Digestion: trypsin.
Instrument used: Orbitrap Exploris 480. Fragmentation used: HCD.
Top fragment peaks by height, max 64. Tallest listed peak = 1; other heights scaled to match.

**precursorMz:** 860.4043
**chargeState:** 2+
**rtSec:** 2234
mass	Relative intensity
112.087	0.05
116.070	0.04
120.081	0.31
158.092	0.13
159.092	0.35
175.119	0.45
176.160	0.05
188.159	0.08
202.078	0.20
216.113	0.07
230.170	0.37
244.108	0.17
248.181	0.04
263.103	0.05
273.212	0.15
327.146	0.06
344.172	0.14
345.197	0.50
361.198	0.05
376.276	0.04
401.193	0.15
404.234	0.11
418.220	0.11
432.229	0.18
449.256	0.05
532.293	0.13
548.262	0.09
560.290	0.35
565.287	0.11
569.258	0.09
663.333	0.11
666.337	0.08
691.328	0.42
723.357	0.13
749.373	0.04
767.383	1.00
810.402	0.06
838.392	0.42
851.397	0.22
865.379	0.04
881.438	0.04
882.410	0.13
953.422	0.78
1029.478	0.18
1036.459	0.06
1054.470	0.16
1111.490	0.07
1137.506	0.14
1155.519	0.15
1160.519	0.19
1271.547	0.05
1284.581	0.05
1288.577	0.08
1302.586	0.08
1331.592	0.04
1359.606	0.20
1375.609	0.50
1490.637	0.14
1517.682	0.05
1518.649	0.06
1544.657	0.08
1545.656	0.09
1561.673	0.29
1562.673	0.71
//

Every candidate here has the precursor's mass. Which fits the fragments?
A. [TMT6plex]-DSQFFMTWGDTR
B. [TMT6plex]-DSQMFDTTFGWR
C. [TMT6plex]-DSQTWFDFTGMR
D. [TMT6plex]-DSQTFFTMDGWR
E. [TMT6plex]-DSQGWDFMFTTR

B fits best.

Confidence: very strong, 99%
Annotated peaks: 767.383 [y6]; 953.422 [b6]; 345.197 [b1]; 1375.609 [y11]; 175.119 [y1]; 838.392 [b5]; 691.328 [b4]; 230.170 [tag ion]; 560.290 [b3]; 159.092 [immonium W]; 120.081 [immonium F]; 851.397 [precursor-H2O++]; 1359.606 [b10]; 1160.519 [y9]; 1029.478 [y8]; 432.229 [b2]; 244.108 [GW internal]; 1054.470 [b7]; 1155.519 [b8]; 401.193 [y3-NH3]; 344.172 [y2-NH3]; 1137.506 [b8-H2O]; 882.410 [y7]; 532.293 [a3]; 158.092 [y1-NH3]; 663.333 [a4]; 404.234 [a2]; 565.287 [y4]; 418.220 [y3]; 548.262 [y4-NH3]; 1288.577 [y10]; 666.337 [y5]; 1302.586 [b9]; 216.113 [GW-CO internal]; 1036.459 [b7-H2O]; 810.402 [a5]; 1284.581 [b9-H2O]; 112.087 [immonium R-NH3]; 1271.547 [y10-NH3]; 361.198 [y2]; 263.103 [FD internal]; 865.379 [y7-NH3]; 749.373 [y6-H2O]